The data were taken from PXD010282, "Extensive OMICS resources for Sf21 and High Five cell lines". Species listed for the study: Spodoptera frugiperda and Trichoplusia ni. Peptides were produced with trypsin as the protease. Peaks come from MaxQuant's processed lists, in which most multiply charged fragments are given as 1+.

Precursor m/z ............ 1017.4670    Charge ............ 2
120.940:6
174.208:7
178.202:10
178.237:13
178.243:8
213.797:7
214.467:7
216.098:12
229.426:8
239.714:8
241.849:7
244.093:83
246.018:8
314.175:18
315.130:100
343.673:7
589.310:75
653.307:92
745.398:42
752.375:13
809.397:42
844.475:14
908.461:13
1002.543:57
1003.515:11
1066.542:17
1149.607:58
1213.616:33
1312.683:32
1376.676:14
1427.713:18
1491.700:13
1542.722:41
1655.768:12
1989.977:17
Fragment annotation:
653.307	y5+
752.375	y6+ +V
809.397	y7+ +G
908.461	y8+ +V
1066.542	y10+ +SA
1213.616	y11+ +F
1376.676	y12+ +Y
1491.700	y13+ +D
244.093	b2+ +NE
315.130	b3+ +A
589.310	y5-CH4SO+
745.398	y7-CH4SO+
1002.543	y10-CH4SO+
1149.607	y11-CH4SO+
1542.722	y14-CH4SO+
216.098	a2+
Matches:
- NEAIDDYFSAVGVPYM(ox)AR	99%
Modified residues: oxidation on M16
Molecular formula: C90H132N22O30S
Calculated monoisotopic mass: 2032.9200 Da
Error: -0.3 ppm
Backbone bonds with an ion: 10 of 17
Neutral mass: 2032.919 Da
Residues whose order the peaks leave open: N1-E2, I4-D5, S9-A10, P14-R18